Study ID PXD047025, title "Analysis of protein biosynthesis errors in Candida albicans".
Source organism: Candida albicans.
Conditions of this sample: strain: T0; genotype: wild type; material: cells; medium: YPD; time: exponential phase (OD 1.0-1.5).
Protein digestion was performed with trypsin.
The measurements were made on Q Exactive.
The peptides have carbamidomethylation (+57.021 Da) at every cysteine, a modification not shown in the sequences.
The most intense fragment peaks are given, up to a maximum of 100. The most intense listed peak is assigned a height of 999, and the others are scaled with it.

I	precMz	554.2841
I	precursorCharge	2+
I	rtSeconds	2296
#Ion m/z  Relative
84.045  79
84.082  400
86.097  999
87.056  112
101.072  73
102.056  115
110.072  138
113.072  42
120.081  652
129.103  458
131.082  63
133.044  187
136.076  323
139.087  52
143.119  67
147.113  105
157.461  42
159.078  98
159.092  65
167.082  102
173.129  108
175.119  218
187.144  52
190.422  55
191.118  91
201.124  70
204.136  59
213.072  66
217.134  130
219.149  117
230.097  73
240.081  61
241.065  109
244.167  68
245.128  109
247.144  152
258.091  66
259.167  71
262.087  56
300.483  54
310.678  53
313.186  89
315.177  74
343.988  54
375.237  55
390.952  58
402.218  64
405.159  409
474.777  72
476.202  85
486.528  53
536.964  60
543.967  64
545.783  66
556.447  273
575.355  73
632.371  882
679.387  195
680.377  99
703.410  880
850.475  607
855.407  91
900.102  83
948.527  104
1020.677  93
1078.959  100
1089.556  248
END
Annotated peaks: 175.119 (y1) | 375.237 (y3) | 575.355 (y5) | 632.371 (y6) | 703.410 (y7) | 850.475 (y8) | 258.091 (b2) | 405.159 (b3) | 476.202 (b4) | 240.081 (b2-H2O) | 133.044 (a1) | 230.097 (a2) | 131.082 (int GT-CO) | 159.078 (int GT) | 173.129 (int TV-CO) | 201.124 (int TV) | 217.134 (int PF-CO) | 245.128 (int PF) | 86.097 (Imm-L/I) | 120.081 (Imm-F)
Candidate sequences: {"CPFAGTVSIR": "99%"}
PTMs: only the fixed ones
Error: -0.6 ppm
Explained intensity: 53%
Cleavages seen: 6 of 9
From protein: Small ribosomal subunit protein uS17 (orf19.4149.1, A0A1D8PN83)
Location: 58-67
Protein's organism: Candida albicans
Measured neutral mass: 1106.554 Da